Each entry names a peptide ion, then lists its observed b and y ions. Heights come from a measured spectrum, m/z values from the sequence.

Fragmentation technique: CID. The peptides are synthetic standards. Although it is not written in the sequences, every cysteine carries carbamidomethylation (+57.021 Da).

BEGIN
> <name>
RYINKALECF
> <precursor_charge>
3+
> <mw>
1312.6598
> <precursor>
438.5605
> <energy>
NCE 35
m/z|rel_int|assignment
160.59|0.1|b2++
166.09|10.8|y1
217.13|0.8|b3++
274.15|0.6|b4++
320.17|1.1|b2
326.12|8.1|y2
338.20|1.7|b5++
373.72|2.7|b6++
430.26|34.8|b7++
441.21|0.1|y7++
455.16|8.9|y3
494.78|15.5|b8++
497.75|0.1|y8++
547.30|2.4|b4
568.24|1.0|y4
574.80|100.0|b9++
579.29|0.4|y9++
639.28|1.3|y5
675.39|0.3|b5
746.43|0.1|b6
767.38|0.1|y6
859.51|0.1|b7
881.42|0.1|y7
END

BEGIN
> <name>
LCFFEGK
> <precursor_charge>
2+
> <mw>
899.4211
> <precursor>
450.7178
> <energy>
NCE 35
m/z|rel_int|assignment
147.11|0.5|y1
204.13|8.9|y2
274.12|33.5|b2
314.16|0.1|y5++
333.18|2.1|y3
394.18|5.6|y6++
421.19|4.3|b3
480.25|10.7|y4
568.26|1.0|b4
627.31|100.0|y5
697.30|7.0|b5
754.32|0.5|b6
787.34|14.6|y6
END

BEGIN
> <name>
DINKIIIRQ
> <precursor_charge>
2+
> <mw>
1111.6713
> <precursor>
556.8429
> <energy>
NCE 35
m/z|rel_int|assignment
229.12|9.4|b2
236.13|0.1|b4++
265.18|0.1|y4++
303.18|18.0|y2
343.16|11.0|b3
349.22|1.2|b6++
385.77|5.8|y6++
416.26|28.8|y3
442.79|44.0|y7++
471.26|10.3|b4
483.81|51.1|b8++
499.33|35.7|y8++
529.35|92.2|y4
584.34|30.0|b5
642.43|100.0|y5
697.42|11.3|b6
770.52|18.7|y6
810.51|6.3|b7
884.57|11.7|y7
966.61|7.0|b8
END

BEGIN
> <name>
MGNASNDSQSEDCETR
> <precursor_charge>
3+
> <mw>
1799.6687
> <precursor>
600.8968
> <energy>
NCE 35
m/z|rel_int|assignment
175.12|2.6|y1
189.07|6.4|b2
276.17|12.9|y2
283.12|4.0|y4++
303.11|21.6|b3
340.64|5.2|y5++
374.15|35.6|b4
405.16|41.7|y6++
405.21|41.7|y3
448.67|61.7|y7++
461.18|9.5|b5
556.22|56.8|y9++
565.24|100.0|y4
575.22|9.4|b6
670.75|17.7|y11++
680.27|80.7|y5
690.25|50.8|b7
714.27|28.1|y12++
749.79|41.0|y13++
777.28|13.6|b8
809.31|44.9|y6
835.32|42.1|y15++
896.34|95.5|y7
905.34|51.0|b9
992.37|2.8|b10
1024.40|8.1|y8
1121.42|7.7|b11
END

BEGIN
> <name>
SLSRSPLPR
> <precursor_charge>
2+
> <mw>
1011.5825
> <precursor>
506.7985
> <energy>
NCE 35
m/z|rel_int|assignment
175.12|14.9|y1
201.12|8.4|b2
266.15|0.4|b5++
272.17|21.2|y2
285.17|0.5|y5++
288.16|2.7|b3
314.67|1.0|b6++
363.22|4.2|y6++
371.22|1.3|b7++
385.26|4.0|y3
406.74|12.1|y7++
419.74|1.0|b8++
444.26|25.7|b4
463.28|6.1|y8++
482.31|50.3|y4
531.29|10.2|b5
569.34|58.1|y5
628.34|1.9|b6
725.44|3.1|y6
741.43|100.0|b7
812.47|2.6|y7
838.48|19.9|b8
END

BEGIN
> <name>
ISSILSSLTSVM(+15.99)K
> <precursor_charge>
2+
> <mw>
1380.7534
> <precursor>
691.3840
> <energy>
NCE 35
m/z|rel_int|assignment
201.12|1.6|b2
288.16|5.1|b3
294.15|10.0|y2
347.69|0.1|y6++
391.21|0.1|y7++
393.22|8.2|y3
401.24|19.3|b4
480.25|69.7|y4
491.27|1.6|y9++
514.32|18.5|b5
547.81|1.6|y10++
581.30|50.2|y5
591.33|6.4|y11++
601.36|5.6|b6
634.84|3.1|y12++
694.38|0.4|y6
781.41|42.3|y7
801.47|7.8|b8
868.44|100.0|y8
902.52|10.8|b9
981.53|55.7|y9
989.55|1.2|b10
1088.62|1.4|b11
1094.61|5.7|y10
1181.64|11.3|y11
1235.66|5.8|b12
1268.68|2.1|y12
END

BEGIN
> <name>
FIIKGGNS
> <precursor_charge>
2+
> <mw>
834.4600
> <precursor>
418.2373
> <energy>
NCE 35
m/z|rel_int|assignment
220.09|0.4|y2
261.16|40.6|b2
277.11|0.1|y3
280.18|0.1|b5++
288.16|0.2|y6++
334.14|1.5|y4
344.70|0.3|y7++
365.72|3.5|b7++
374.24|4.4|b3
462.23|6.9|y5
502.34|0.7|b4
559.36|0.6|b5
575.31|100.0|y6
616.38|1.4|b6
688.40|1.9|y7
730.42|3.3|b7
END

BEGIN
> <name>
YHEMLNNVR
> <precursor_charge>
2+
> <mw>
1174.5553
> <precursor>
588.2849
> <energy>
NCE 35
m/z|rel_int|assignment
175.12|0.9|y1
274.19|1.3|y2
301.13|52.7|b2
308.18|0.5|y5++
337.65|0.2|b5++
388.23|2.0|y3
430.17|22.6|b3
438.22|0.1|y7++
451.69|0.1|b7++
501.23|0.5|b8++
502.27|11.4|y4
506.75|39.0|y8++
561.21|5.4|b4
615.36|13.9|y5
674.30|6.7|b5
746.40|33.5|y6
788.34|1.6|b6
875.44|100.0|y7
902.38|1.9|b7
1001.45|3.5|b8
1012.50|0.4|y8
END

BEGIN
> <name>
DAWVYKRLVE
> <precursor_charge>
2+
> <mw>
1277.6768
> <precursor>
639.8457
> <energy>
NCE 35
m/z|rel_int|assignment
187.07|3.7|b2
247.13|1.7|y2
322.71|0.3|y5++
360.21|0.5|y3
373.15|50.2|b3
382.19|0.3|b6++
404.24|3.7|y6++
453.77|16.1|y7++
460.24|3.4|b7++
472.22|21.1|b4
516.31|27.4|y4
546.81|64.4|y8++
566.32|27.6|b9++
582.33|71.7|y9++
635.28|0.1|b5
644.41|11.5|y5
763.38|0.4|b6
807.47|100.0|y6
906.54|54.2|y7
919.48|5.9|b7
1032.56|4.0|b8
1092.62|3.9|y8
1131.63|1.7|b9
1163.66|0.1|y9
END

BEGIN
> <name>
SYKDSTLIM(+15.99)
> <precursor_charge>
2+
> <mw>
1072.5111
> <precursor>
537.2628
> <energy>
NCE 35
m/z|rel_int|assignment
166.05|54.4|y1
247.62|0.2|b4++
251.10|12.7|b2
279.14|68.5|y2
291.13|0.1|b5++
341.66|0.3|b6++
379.20|6.0|b3
392.22|15.9|y3
398.20|1.6|b7++
412.22|0.6|y7++
454.74|3.6|b8++
493.27|15.4|y4
493.75|15.4|y8++
494.22|13.4|b4
580.30|3.9|y5
581.26|16.8|b5
682.30|18.9|b6
695.33|18.7|y6
795.39|100.0|b7
823.42|68.4|y7
908.47|90.5|b8
986.49|0.5|y8
END

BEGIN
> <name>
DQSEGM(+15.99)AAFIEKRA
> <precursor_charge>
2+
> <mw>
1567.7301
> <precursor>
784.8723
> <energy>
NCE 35
m/z|rel_int|assignment
244.09|4.1|b2
246.16|3.6|y2
331.12|1.7|b3
374.25|34.4|y3
453.26|1.4|y8++
460.17|2.0|b4
503.29|24.5|y4
517.19|2.1|b5
555.29|13.1|y10++
616.38|25.0|y5
619.81|11.9|y11++
662.30|1.9|b12++
663.33|38.0|y12++
664.22|3.9|b6
727.36|100.0|y13++
735.26|8.9|b7
740.35|44.8|b13++
763.45|43.0|y6
806.30|4.0|b8
834.48|21.9|y7
905.52|24.6|y8
953.37|6.0|b9
1052.56|6.6|y9
1066.45|6.6|b10
1109.58|22.5|y10
1195.49|10.5|b11
1238.62|4.5|y11
1323.59|1.2|b12
1325.65|8.8|y12
END